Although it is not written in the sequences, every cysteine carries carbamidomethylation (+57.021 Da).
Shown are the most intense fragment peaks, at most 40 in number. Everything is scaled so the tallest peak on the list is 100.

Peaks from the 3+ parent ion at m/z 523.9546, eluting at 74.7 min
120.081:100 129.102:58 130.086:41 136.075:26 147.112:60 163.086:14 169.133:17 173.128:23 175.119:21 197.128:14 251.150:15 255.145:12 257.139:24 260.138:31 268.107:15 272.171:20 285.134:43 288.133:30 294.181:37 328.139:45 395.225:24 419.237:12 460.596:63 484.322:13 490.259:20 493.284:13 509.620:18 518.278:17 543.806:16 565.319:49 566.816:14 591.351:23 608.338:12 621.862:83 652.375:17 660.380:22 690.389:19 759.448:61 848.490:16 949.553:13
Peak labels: 120.081 (imm F) | 129.102 (y1-H2O) | 130.086 (y1-NH3) | 147.112 (y1) | 163.086 (a1) | 169.133 (int(PV-CO)) | 197.128 (int(PV)) | 251.150 (int(HL)) | 294.181 (y2) | 328.139 (b2) | 395.225 (y3) | 460.596 (y12+++) | 490.259 (b8++) | 518.278 (p-NH3+++) | 565.319 (y10++) | 591.351 (y5) | 621.862 (y11++) | 690.389 (y12++)
Best hit: [+43.0058]-FHLGDRPIPVTFK
P(correct): 0.99
Also possible: -
Mods: carbamylation on the N-terminus
Calculated mass: 1568.8463 Da
Precursor mass error: -2.8 ppm
Cleavages seen: 7 of 12
Source protein: TraB domain-containing protein (TRABD, Q9H4I3)
Protein positions: 186-198
Taxon: Homo sapiens
Measured neutral mass: 1568.842 Da

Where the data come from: Organism: Homo sapiens. Recorded for this sample: run type: fraction series; strain: HEK293; material: cells; dose: 1 mg peptide; fraction: 06. The digest was prepared with trypsin. Acquired with HCD fragmentation.